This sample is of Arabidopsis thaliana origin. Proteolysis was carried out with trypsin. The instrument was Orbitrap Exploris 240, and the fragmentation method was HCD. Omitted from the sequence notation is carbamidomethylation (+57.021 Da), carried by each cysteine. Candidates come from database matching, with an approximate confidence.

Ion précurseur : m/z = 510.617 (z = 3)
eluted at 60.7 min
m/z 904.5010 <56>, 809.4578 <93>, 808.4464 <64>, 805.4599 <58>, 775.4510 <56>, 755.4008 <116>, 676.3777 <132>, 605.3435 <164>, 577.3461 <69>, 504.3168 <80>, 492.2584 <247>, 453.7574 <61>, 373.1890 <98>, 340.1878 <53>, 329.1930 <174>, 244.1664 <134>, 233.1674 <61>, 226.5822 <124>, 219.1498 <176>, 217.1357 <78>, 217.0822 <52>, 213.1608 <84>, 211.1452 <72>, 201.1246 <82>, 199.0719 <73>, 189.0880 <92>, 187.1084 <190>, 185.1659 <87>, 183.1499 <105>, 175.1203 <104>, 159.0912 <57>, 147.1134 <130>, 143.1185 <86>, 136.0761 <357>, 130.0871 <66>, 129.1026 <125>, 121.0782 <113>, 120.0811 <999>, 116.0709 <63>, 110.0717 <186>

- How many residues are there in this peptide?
  A total of 14 residues.

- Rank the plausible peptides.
  QSLSPLEVALYGPR (0.99)

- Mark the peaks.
  136.0761 = immonium Y, 175.1203 = y1, 199.0719 = b2-NH3, 329.1930 = y3, 340.1878 = int(PLE), 492.2584 = y4, 605.3435 = y5, 676.3777 = y6, 755.4008 = b7, 775.4510 = y7, 904.5010 = y8

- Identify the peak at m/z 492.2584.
  You are looking at y4 at m/z 492.2584, which corresponds to the last 4 residues (YGPR), charge 1+.